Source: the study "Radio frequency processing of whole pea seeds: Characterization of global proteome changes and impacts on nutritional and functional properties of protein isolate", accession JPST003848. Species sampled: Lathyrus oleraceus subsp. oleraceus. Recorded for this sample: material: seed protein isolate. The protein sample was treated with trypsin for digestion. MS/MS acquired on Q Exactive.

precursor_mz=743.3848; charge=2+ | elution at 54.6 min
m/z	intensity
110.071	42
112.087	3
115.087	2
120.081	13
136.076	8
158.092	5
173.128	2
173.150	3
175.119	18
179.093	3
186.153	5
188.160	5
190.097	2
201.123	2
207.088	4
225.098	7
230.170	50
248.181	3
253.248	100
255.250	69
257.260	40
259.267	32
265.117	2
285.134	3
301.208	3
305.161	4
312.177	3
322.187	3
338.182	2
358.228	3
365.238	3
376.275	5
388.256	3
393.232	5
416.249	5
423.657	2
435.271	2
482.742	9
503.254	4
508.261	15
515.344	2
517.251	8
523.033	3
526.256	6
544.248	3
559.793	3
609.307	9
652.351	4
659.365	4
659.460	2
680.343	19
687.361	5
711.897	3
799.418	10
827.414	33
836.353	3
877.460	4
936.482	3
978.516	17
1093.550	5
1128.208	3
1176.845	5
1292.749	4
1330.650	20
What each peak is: y1 at 175.119 | y2 at 322.187 | y3 at 435.271 | y5 at 659.365 | y7 at 877.460 | y8 at 978.516 | y9 at 1093.550 | b1 at 393.232 | b2 at 508.261 | b3 at 609.307 | b4 at 680.343 | b5 at 827.414 | b6^2+ at 482.742 | b7^2+ at 526.256 | y1-NH3 at 158.092 | y2-NH3 at 305.161 | b7-H2O^2+ at 517.251 | a1 at 365.238 | a4 at 652.351 | a5 at 799.418 | internal-HSL at 338.182 | immonium H at 110.071 | immonium R-NH3 at 112.087 | immonium F at 120.081 | immonium Y at 136.076 | cleaved tag at 230.170
Interpretation: [TMT6plex]-YDTAFHSLFR (very high, 99%)
Modifications: a TMT 6/10/11-plex tag on the N-terminus
Elemental formula: C67[13C]4H101N16[15N]O18
Theoretical neutral mass: 1484.7615 Da
Precursor mass error: -4.3 ppm
Explained intensity: 45%
Cleavages seen: 9 of 9
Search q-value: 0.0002
Protein match: Phospholipase D (KIW84_077038, A0A9D5A072)
Protein positions: 366-375
Taxon: Pisum sativum
Stretches of unproven order: none